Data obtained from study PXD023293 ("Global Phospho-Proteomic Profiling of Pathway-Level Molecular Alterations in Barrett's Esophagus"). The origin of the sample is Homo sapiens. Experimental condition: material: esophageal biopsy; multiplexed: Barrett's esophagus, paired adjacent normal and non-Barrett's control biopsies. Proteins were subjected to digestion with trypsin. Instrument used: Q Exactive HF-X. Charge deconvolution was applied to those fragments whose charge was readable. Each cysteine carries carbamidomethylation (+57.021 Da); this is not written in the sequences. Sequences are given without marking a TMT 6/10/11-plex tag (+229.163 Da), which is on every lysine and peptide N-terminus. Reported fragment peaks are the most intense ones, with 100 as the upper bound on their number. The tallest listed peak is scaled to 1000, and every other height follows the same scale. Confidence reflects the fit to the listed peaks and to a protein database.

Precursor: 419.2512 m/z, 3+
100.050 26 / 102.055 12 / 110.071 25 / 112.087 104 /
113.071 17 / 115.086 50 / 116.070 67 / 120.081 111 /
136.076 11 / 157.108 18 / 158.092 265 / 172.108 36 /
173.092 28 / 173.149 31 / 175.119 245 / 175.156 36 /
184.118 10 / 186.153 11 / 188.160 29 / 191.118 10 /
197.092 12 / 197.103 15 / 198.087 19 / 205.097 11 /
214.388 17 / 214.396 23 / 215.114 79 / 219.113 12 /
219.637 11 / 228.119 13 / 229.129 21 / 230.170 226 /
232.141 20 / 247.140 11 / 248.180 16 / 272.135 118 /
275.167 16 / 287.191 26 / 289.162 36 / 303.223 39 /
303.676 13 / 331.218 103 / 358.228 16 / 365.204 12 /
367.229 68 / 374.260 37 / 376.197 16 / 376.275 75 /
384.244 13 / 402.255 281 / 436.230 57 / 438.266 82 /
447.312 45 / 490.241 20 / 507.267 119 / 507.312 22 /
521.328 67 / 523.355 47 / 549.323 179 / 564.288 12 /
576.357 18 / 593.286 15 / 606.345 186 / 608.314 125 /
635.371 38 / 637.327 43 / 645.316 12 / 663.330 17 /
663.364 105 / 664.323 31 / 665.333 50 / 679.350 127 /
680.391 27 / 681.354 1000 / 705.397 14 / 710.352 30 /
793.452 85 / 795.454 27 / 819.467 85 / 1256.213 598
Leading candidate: HAIEEAK
Reliability: 0.90
Elemental formula: C50[13C]8H96N12[15N]2O16
Explained intensity: 11%
Bond coverage: 6 of 6
Protein match: Cyclin-L2 (CCNL2, Q96S94)
Protein positions: 303-309
Neutral mass: 1254.732 Da
Matched peaks: 376.275: y1, 447.312: y2, 576.357: y3, 705.397: y4, 367.229: b1, 184.118: b1^2, 438.266: b2, 219.637: b2^2, 680.391: b4, 523.355: a3, 102.055: Imm-E, 110.071: Imm-H, 230.170: intact tag